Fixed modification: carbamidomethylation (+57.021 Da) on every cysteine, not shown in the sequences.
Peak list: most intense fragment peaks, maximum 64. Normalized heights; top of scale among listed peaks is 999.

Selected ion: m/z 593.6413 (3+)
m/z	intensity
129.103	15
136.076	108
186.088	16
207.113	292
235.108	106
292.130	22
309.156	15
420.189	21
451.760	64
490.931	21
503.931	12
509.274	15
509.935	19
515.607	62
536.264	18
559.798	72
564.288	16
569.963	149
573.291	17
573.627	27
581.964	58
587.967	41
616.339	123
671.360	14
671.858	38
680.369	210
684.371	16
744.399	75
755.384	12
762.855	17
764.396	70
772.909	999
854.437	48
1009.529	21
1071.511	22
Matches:
1) AYGQQLTDWAKRWR: 0.99
PTMs: none
Chemical formula: C81H119N25O21
Backbone bonds with an ion: 8 of 13
Taxon: Homo sapiens
Labelled peaks:
129.103	15	n/a
136.076	108	immonium Y
186.088	16	internal-GQ
207.113	292	a(2)
235.108	106	b(2)
292.130	22	b(3)
309.156	15	n/a
420.189	21	b(4)
451.760	64	y(6) 2+
490.931	21	n/a
503.931	12	n/a
509.274	15	y(7) 2+
509.935	19	n/a
515.607	62	y(12) 3+
536.264	18	n/a
559.798	72	y(8) 2+
564.288	16	n/a
569.963	149	y(13) 3+
573.291	17	n/a
573.627	27	n/a
581.964	58	n/a
587.967	41	precursor-NH3 3+
616.339	123	y(9) 2+
671.360	14	y(10)-H2O 2+
671.858	38	y(10)-NH3 2+
680.369	210	y(10) 2+
684.371	16	n/a
744.399	75	y(11) 2+
755.384	12	n/a
762.855	17	n/a
764.396	70	y(12)-NH3 2+
772.909	999	y(12) 2+
854.437	48	y(13) 2+
1009.529	21	n/a
1071.511	22	n/a

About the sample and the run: Species of origin: Homo sapiens. Peptides were produced with trypsin as the protease. Fragmentation type: HCD.